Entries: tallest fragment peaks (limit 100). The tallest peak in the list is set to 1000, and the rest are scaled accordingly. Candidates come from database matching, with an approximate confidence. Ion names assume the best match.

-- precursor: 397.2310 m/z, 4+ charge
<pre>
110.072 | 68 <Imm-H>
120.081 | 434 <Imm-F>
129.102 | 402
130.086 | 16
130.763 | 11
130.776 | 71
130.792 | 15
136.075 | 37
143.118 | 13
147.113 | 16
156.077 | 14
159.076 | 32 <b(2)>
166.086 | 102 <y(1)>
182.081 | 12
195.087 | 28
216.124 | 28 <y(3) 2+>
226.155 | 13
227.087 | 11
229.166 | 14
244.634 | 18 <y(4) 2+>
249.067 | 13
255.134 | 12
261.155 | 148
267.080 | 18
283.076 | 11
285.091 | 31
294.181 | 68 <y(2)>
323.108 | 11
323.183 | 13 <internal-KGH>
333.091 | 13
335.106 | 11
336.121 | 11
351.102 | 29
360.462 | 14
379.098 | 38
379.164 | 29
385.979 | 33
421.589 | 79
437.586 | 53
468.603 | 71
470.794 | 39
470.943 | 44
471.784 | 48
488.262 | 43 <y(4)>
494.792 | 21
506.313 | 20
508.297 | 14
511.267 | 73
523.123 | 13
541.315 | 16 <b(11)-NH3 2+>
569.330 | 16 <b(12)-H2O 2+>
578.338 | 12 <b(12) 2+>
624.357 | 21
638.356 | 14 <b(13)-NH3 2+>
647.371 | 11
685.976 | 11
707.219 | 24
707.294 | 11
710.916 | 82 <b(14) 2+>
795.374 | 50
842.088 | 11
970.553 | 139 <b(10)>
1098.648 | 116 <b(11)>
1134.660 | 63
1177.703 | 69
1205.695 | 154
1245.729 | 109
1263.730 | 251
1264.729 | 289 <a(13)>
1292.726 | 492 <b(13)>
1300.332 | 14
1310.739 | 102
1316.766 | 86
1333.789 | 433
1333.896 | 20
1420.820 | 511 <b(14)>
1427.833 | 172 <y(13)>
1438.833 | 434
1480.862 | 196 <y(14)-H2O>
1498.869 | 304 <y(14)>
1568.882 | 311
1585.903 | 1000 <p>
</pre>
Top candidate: SAGRKSRGLGKGHKF (99%)
Molecular formula: C68H116N26O18
Calculated mass: 1584.8961 Da
Precursor mass error: -0.8 ppm
Explained intensity: 53%
Backbone bonds with an ion: 7 of 14
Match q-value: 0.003
Taxon: Homo sapiens
Precursor neutral mass: 1584.895 Da
Order not shown by the fragments: G3-G10

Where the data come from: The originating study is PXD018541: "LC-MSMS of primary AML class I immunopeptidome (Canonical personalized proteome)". The material is from Homo sapiens. Sample details: material: leukemic blasts; clinical group: acute myeloid leukemia; extract: MHC class I peptides. No enzymatic digestion preceded the measurement of these peptides. Acquisition was done on Q Exactive HF.